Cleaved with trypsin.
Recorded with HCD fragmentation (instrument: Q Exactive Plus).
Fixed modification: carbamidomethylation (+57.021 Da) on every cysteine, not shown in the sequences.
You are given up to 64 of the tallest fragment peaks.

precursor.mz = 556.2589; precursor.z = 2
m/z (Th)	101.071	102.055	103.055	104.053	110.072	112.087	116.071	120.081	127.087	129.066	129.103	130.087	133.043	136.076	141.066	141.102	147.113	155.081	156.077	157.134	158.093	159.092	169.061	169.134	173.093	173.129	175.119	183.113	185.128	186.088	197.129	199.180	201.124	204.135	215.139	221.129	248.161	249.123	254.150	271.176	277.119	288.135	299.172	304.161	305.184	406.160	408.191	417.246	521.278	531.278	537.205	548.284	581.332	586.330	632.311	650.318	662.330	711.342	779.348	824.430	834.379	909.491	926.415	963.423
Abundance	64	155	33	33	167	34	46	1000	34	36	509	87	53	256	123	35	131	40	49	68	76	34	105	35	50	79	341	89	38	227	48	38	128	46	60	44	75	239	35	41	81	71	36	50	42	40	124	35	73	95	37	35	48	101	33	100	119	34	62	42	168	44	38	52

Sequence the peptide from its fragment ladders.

Precursor m/z 556.2589 at 2+ works out to 1110.503 Da neutral mass.

y ions, from the C-terminus, starting at water plus a proton (19.018):
y1 147.113: +128.095 = K
y2 248.161: +101.048 = T
y3 408.191: +160.030 = C(+57.02)
y4 521.278: +113.087 = L/I
y5 650.318: +129.040 = E
y6 779.348: +129.030 = E
y7 926.415: +147.067 = F
MH+ exceeds the last y ion by 185.10, corresponding to a gap that may be A + N, or G + Q (this step gives no order)

Result: [185.10 Da]FEELCTK, incomplete where a mass is shown. L is written for L/I.

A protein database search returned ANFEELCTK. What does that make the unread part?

The gap of 185.10 is AN, calculated 185.080.
The peptide's calculated mass is 1110.502 Da.

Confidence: high, 99%
Fragment ions: 102.055 (imm. E), 120.081 (imm. F), 129.103 (y(1)-H2O), 130.087 (y(1)-NH3), 133.043 (imm. C(cam)), 147.113 (y(1)), 158.093 (a(2)), 169.061 (b(2)-NH3), 186.088 (b(2)), 248.161 (y(2)), 406.160 (int(FEE)), 408.191 (y(3)), 521.278 (y(4)), 632.311 (y(5)-H2O), 650.318 (y(5)), 779.348 (y(6)), 926.415 (y(7))